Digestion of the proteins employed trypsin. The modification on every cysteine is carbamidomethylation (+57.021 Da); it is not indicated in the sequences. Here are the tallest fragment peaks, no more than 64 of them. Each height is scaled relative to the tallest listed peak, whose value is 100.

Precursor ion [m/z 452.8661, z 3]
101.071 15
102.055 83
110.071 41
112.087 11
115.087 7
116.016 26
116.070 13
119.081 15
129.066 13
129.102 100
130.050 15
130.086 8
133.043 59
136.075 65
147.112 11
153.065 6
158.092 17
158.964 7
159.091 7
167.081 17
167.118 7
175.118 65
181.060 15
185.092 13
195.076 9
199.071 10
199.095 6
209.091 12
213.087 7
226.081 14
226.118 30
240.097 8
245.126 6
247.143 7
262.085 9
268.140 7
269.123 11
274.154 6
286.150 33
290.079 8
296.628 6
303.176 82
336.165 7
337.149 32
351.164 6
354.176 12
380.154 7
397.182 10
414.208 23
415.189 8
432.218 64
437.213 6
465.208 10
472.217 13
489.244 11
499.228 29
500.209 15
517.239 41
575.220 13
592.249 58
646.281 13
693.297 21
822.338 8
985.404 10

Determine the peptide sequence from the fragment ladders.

The precursor is at m/z 452.8661, its charge is 3+, and its neutral mass is 1355.576 Da.

y series, C-terminal end first, starting from the mass of water plus a proton (19.018):
y1 175.118: +156.100 = R
y2 303.176: +128.058 = Q
y3 432.218: +129.042 = E
y4 592.249: +160.031 = C(+57.02)
y5 693.297: +101.048 = T
y6 822.338: +129.041 = E
y7 985.404: +163.066 = Y
Beyond the last y ion, up to the whole peptide (MH+): 371.18 = an open gap

Partial sequence: {371.18}YETCEQR.

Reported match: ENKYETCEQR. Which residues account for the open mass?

371.18 Da is ENK, whose residues add up to 371.180.
The peptide's calculated mass is 1355.578 Da.

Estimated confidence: confident
Assignments: 101.071 [Q immonium]; 102.055 [a1]; 112.087 [R-17 immonium]; 133.043 [C(cam) immonium]; 136.075 [Y immonium]; 158.092 [y1-17]; 175.118 [y1]; 226.081 [b2-18]; 262.085 [internal-TC]; 286.150 [y2-17]; 290.079 [internal-CE]; 296.628 [y4(2+)]; 303.176 [y2]; 354.176 [b3-18]; 414.208 [y3-18]; 415.189 [y3-17]; 432.218 [y3]; 517.239 [b4-18]; 575.220 [y4-17]; 592.249 [y4]; 646.281 [b5-18]; 693.297 [y5]; 822.338 [y6]; 985.404 [y7]